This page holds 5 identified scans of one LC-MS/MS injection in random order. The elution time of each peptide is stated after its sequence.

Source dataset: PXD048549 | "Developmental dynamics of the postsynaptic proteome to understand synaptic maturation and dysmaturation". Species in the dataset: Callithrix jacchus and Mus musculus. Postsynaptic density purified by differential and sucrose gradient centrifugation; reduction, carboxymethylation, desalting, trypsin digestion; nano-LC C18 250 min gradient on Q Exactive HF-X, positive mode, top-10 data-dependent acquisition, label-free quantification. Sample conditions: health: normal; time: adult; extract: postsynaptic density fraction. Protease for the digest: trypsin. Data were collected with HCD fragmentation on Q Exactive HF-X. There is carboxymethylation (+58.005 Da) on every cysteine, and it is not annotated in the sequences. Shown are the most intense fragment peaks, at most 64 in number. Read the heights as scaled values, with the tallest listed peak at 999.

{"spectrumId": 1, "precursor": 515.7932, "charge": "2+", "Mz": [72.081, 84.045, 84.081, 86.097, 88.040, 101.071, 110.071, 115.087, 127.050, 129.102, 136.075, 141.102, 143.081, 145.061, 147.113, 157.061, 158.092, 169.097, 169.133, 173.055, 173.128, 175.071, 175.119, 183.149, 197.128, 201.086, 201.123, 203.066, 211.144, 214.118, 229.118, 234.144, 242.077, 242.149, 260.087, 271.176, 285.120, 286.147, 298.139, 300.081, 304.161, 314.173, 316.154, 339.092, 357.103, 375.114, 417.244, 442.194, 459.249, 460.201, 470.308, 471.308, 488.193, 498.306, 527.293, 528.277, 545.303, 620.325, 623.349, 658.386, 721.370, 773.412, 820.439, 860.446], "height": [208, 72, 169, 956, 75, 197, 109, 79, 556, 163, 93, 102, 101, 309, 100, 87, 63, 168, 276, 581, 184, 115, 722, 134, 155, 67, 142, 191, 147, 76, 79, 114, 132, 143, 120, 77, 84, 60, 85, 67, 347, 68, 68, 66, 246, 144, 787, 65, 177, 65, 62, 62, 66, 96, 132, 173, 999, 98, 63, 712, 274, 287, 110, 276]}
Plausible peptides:
1. LPVTGVTESK (confidence 99%)
Peak assignments:
  72.081 V immonium
  84.045 E-H2O immonium
  84.081 K-NH3 immonium
  86.097 L/I immonium
  129.102 y1-H2O
  147.113 y1
  183.149 a2
  211.144 b2
  234.144 y2
  459.249 y9(2+)
  620.325 y6
  721.370 y7
  820.439 y8
Elution time: 92.4 minutes

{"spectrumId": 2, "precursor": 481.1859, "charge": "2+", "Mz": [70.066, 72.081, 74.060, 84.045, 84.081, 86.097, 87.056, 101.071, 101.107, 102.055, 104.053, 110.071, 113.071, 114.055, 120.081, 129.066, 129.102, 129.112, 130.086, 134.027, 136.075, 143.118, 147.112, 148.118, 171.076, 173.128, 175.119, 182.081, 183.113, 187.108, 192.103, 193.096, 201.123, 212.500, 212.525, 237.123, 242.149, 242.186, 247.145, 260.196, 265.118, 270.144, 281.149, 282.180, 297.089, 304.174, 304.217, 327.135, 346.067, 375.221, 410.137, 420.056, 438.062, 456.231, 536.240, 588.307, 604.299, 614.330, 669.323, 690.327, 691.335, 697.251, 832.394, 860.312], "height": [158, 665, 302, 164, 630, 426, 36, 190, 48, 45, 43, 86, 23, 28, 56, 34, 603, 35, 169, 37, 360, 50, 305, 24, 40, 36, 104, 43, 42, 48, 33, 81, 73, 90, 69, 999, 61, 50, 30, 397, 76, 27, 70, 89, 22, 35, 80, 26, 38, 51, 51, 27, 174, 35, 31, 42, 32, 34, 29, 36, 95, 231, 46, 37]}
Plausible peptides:
1. TYCCDLK (confidence 99%)
Peak assignments:
  74.060 a1
  84.081 K-NH3 immonium
  86.097 L/I immonium
  101.107 K immonium
  129.102 y1-H2O
  130.086 y1-NH3
  136.075 Y immonium
  147.112 y1
  148.118 y1 M+1
  237.123 a2
  242.186 y2-H2O
  260.196 y2
  265.118 b2
  375.221 y3
  438.062 CCD internal
  536.240 y4
  697.251 y5
  860.312 y6
Elution time: 107.5 minutes

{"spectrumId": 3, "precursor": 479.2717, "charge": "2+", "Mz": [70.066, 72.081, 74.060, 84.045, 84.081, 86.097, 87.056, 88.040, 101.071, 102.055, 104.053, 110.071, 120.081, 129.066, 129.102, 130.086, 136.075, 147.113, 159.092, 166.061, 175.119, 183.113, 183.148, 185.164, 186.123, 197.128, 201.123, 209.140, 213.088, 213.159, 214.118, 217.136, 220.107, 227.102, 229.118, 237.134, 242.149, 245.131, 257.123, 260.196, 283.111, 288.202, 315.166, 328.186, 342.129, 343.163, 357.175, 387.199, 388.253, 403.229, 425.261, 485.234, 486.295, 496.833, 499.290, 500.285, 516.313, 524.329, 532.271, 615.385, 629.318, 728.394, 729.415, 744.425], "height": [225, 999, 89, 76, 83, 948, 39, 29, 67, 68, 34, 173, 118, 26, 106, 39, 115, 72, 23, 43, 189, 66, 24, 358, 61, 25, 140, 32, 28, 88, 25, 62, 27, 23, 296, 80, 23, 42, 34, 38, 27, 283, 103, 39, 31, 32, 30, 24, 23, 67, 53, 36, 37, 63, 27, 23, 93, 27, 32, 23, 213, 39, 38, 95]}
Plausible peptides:
1. LDNVLLDR (confidence 98%)
Peak assignments:
  72.081 V immonium
  86.097 L/I immonium
  87.056 N immonium
  88.040 D immonium
  175.119 y1
  185.164 VL-CO internal
  186.123 NV-CO internal
  201.123 a2
  213.159 VL internal
  214.118 NV internal
  229.118 b2
  315.166 a3
  343.163 b3
  403.229 y3
  499.290 y4-NH3
  516.313 y4
  615.385 y5
Elution time: 169.1 minutes

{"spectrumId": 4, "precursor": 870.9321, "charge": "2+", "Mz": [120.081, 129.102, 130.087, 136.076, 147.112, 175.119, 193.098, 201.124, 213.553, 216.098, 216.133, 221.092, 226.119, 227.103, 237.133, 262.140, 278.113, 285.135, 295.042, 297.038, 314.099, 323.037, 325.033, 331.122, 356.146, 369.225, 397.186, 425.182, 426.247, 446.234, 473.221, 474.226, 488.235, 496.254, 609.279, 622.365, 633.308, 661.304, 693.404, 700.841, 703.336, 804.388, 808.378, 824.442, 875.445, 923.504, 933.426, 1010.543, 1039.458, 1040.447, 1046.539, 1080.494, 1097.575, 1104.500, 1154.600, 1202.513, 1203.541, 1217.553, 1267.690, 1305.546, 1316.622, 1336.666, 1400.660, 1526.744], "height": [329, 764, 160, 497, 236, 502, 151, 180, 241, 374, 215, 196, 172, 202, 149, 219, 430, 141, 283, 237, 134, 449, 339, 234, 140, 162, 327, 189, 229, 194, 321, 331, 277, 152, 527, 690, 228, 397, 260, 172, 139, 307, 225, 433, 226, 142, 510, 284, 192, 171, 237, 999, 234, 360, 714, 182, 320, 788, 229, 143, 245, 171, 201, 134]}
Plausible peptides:
1. SQNGSLGSSVMAPVGPPR (confidence 90%)
Peak assignments:
  175.119 y1
  216.098 b2
  369.225 y3
  426.247 y4
  622.365 y6
  693.404 y7
  824.442 y8
  923.504 y9
  1010.543 y10
  1097.575 y11
  1154.600 y12
  1267.690 y13
Further peaks fit a co-eluting peptide: GYGFVHFETQEAAER, 2+, precursor 870.90. Ions: b2 221.092, b3 278.113, b4 425.182, y4 446.234, b6 661.304, y6 703.336, y7 804.388, b7 808.378, y8 933.426, y9 1080.494, y10 1217.553, y11 1316.622
Elution time: 189.0 minutes

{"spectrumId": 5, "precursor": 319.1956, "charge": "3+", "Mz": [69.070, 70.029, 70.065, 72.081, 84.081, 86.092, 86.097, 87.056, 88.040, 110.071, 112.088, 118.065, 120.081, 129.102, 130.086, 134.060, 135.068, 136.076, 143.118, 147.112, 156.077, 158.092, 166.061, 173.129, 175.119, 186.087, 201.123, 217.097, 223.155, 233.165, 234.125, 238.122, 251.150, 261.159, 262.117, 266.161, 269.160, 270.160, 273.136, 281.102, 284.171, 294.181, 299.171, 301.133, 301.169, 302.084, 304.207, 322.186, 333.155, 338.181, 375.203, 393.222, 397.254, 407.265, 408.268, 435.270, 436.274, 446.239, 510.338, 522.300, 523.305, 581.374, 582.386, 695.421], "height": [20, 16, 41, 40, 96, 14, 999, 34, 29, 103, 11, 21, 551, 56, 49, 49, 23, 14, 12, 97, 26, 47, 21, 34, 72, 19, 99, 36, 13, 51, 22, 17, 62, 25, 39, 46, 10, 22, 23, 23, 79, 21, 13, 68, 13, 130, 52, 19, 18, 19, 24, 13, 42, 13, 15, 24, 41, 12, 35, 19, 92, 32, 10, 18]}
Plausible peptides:
1. LFNAIIHK (confidence 99%)
Peak assignments:
  84.081 K-NH3 immonium
  86.097 L/I immonium
  87.056 N immonium
  110.071 H immonium
  120.081 F immonium
  129.102 y1-H2O
  130.086 y1-NH3
  147.112 y1
  158.092 NA-CO internal
  186.087 NA internal
  223.155 IH-CO internal
  233.165 a2
  234.125 FN-CO internal
  251.150 IH internal
  261.159 b2
  262.117 FN internal
  266.161 y2-H2O
  284.171 y2
  299.171 NAI internal
  333.155 FNA internal
  375.203 b3
  397.254 y3
  435.270 AIIH internal
  446.239 b4
  510.338 y4
  581.374 y5
  695.421 y6
Elution time: 154.3 minutes